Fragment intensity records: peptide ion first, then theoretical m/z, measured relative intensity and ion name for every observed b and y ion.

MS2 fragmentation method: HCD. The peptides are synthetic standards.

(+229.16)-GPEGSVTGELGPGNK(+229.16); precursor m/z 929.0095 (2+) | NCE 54
287.192: 100 b1
376.276: 22 y1
384.244: 11 b2
490.319: 7 y2
513.287: 51 b3
547.340: 4 y3
570.308: 49 b4
644.393: 9 y4
657.341: 45 b5
701.414: 6 y5
756.409: 11 b6
857.457: 7 b7
914.478: 6 b8
1043.521: 3 b9

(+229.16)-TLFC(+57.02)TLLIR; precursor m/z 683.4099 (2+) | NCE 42
175.119: 100 y1
288.203: 11 y2
331.218: 42 b1
401.287: 8 y3
444.302: 35 b2
514.371: 7 y4
591.370: 25 b3
615.419: 8 y5
751.401: 19 b4
775.449: 9 y6
852.449: 37 b5
922.518: 12 y7
965.533: 22 b6
1035.602: 12 y8
1078.617: 7 b7
1191.701: 4 b8

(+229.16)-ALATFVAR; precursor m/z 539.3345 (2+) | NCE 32
175.119: 100 y1
246.156: 5 y2
301.207: 40 b1
345.224: 3 y3
414.291: 23 b2
485.328: 19 b3
492.293: 6 y4
586.376: 49 b4
593.341: 12 y5
664.378: 30 y6
733.445: 97 b5
777.462: 42 y7
832.513: 61 b6
903.550: 45 b7

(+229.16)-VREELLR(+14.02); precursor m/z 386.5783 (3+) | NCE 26
189.135: 92 y1
208.155: 7 y3++
243.174: 49 b2++
302.219: 88 y2
307.695: 20 b3++
329.239: 100 b1
372.216: 94 b4++
415.248: 12 y6++
415.303: 100 y3
428.758: 60 b5++
485.300: 84 b6++
544.345: 42 y4
673.388: 31 y5
856.509: 8 b5

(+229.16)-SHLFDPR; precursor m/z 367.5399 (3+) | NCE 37
175.119: 35 y1
227.634: 10 b2++
272.172: 100 y2
284.176: 2 b3++
317.202: 25 b1
454.261: 39 b2
567.345: 3 b3

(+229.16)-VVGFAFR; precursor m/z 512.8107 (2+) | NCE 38
175.119: 100 y1
322.187: 8 y2
329.239: 54 b1
393.224: 6 y3
428.307: 21 b2
485.328: 45 b3
540.293: 4 y4
597.314: 21 y5
632.397: 71 b4
696.383: 44 y6
703.434: 72 b5
850.502: 14 b6

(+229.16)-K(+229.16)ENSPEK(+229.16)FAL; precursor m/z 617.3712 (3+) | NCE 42
132.102: 9 y1
203.139: 11 y2
294.218: 30 b1++
358.739: 60 b2++
415.760: 100 b3++
459.276: 73 b4++
507.803: 9 b5++
572.324: 71 b6++
587.428: 16 b1
707.465: 40 y4
716.471: 17 b2
824.487: 6 b8++
830.514: 28 b3
836.508: 17 y5
917.546: 27 b4
933.561: 62 y6
1020.593: 21 y7
1134.636: 13 y8
1143.641: 17 b6
1263.678: 12 y9

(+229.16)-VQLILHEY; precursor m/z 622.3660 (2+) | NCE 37
182.081: 3 y1
329.239: 7 b1
448.183: 15 y3
457.297: 23 b2
467.308: 11 b6++
531.829: 10 b7++
561.267: 2 y4
570.381: 65 b3
683.465: 97 b4
796.549: 100 b5
933.608: 2 b6

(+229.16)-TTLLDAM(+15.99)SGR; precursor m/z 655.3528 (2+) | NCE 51
175.119: 83 y1
232.140: 92 y2
269.126: 3 y5++
319.172: 47 y3
331.218: 64 b1
432.266: 100 b2
545.350: 94 b3
658.434: 27 b4
773.461: 83 b5
844.498: 7 b6

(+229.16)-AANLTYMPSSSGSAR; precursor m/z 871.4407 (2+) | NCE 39
175.119: 51 y1
246.156: 8 y2
301.207: 89 b1
333.188: 4 y3
372.244: 57 b2
390.210: 10 y4
477.242: 11 y5
486.287: 100 b3
564.274: 10 y6
599.371: 45 b4
651.306: 5 y7
700.419: 54 b5
748.358: 53 y8
863.482: 47 b6
879.399: 22 y9
994.523: 27 b7
1042.462: 20 y10
1143.510: 24 y11
1178.608: 2 b9
1256.594: 10 y12
1370.637: 9 y13
1441.674: 11 y14
1567.762: 4 b14

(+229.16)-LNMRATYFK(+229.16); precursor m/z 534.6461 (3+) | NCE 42
343.254: 33 b1
372.723: 25 b4++
376.276: 80 y1
408.242: 2 b5++
457.297: 73 b2
458.765: 4 b6++
507.800: 4 y6++
523.344: 100 y2
540.297: 9 b7++
573.321: 4 y7++
588.338: 29 b3
613.831: 5 b8++
630.342: 11 y8++
686.407: 38 y3
787.455: 24 y4
858.492: 21 y5

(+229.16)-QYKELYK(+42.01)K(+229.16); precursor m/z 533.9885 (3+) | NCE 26
273.694: 15 y2++
325.197: 8 b3++
355.226: 33 y3++
376.276: 100 y1
389.718: 12 b4++
446.260: 13 b5++
527.792: 11 b6++
546.381: 92 y2
709.445: 71 y3
778.430: 7 b4
822.529: 10 y4
891.514: 7 b5
1054.577: 8 b6

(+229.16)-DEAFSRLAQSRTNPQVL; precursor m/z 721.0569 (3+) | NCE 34
132.102: 22 y1
231.170: 20 y2
345.197: 100 b1
456.282: 18 y4
468.243: 46 b6++
474.240: 38 b2
524.785: 5 b7++
545.277: 43 b3
560.303: 22 b8++
624.333: 26 b9++
667.849: 12 b10++
691.897: 6 y12++
692.345: 38 b4
745.899: 8 b11++
796.423: 18 b12++
808.947: 6 y14++
844.466: 31 y15++
853.445: 9 b13++
901.971: 6 b14++
908.987: 31 y16++
914.505: 11 y8
935.478: 6 b6
966.000: 6 b15++
1042.564: 6 y9
1113.601: 12 y10
1226.685: 12 y11